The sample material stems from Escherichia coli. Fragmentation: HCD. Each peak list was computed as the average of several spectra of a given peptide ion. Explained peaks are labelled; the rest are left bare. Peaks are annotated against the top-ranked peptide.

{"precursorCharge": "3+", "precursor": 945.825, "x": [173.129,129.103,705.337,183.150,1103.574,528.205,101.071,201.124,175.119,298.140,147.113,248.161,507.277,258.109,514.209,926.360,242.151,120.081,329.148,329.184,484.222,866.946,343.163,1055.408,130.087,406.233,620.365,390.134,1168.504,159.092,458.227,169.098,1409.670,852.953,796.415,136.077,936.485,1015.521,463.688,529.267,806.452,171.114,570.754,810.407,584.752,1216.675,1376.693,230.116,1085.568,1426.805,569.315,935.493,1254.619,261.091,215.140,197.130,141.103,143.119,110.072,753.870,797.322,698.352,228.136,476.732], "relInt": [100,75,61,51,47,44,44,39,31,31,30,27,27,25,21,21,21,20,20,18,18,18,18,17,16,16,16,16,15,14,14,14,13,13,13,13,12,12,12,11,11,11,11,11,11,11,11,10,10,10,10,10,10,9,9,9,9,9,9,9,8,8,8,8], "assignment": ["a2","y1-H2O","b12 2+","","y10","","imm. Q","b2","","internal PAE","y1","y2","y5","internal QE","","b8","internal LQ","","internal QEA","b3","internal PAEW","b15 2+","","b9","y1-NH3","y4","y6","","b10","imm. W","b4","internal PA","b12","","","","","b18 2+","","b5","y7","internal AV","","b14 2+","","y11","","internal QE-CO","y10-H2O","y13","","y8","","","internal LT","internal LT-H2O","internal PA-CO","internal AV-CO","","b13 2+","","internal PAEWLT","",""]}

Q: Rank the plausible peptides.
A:
  SLQEAVMEEIIKPILPAEWLTSATK and a potassium ion in place of a proton (+37.956 Da), position not fixed by the fragments (prob. 0.99)

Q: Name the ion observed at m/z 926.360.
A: The ion observed at m/z 926.360 is b8. It represents the first 8 residues (SLQEAVME), charge 1+.

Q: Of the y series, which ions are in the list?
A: y1, y2, y4, y5, y6, y7, y8, y10, y11 and y13.

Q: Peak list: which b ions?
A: b2, b3, b4, b5, b8, b9, b10, b12, b13, b14, b15 and b18.